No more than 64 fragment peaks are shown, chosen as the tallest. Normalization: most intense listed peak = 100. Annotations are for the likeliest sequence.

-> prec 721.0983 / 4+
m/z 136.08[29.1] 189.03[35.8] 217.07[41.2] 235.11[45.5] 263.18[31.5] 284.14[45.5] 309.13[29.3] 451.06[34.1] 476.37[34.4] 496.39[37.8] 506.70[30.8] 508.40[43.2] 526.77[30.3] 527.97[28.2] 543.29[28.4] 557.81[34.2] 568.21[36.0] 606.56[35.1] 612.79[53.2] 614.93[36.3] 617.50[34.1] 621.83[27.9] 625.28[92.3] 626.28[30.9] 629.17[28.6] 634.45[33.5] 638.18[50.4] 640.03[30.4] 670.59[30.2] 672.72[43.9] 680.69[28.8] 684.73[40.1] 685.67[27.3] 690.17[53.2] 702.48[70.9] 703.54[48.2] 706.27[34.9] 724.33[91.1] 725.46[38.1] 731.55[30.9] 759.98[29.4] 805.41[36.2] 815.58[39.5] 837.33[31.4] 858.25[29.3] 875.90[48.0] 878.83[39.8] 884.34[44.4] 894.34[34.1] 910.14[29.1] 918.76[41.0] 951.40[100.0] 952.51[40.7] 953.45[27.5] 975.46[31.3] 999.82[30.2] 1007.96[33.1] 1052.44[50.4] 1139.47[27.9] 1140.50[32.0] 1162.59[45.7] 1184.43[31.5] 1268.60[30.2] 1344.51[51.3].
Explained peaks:
* 284.14 = y2 +HK
* 496.39 = y4 +VL
* 625.28 = y5 +E
* 724.33 = y6 +V
* 837.33 = y7 +I
* 894.34 = y8 +G
* 951.40 = y9 +G
* 1052.44 = y10 +T
* 1139.47 = y11 +S
* 1268.60 = y12 +E
* 910.14 = y16^2
* 217.07 = b2 +IC
* 189.03 = a2
* 626.28 = y5 13C
* 725.46 = y6 13C
* 952.51 = y9 13C
Best match: ICDFSNASKPQT[Phospho]IQESTGGIVEVLHK (weak, 40%) or ICDFS[Phospho]NASKPQTIQESTGGIVEVLHK (very weak, 30%) or ICDFSNAS[Phospho]KPQTIQESTGGIVEVLHK (very weak, 20%)
The site of the modification is ambiguous.

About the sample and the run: Species in the dataset: Rattus norvegicus and Mus musculus. The study asks how insulin regulates microtubules and the plus-end tracking protein network, centred on CLASP2 and G2L1, in 3T3-L1 adipocytes. Targeted phosphoproteomics of immunoprecipitated proteins in insulin-treated versus untreated cells, and G2L1 interactome studies, were done by gel-based LC-MS. Low-resolution MS/MS; allow 0.5 m/z on fragment masses.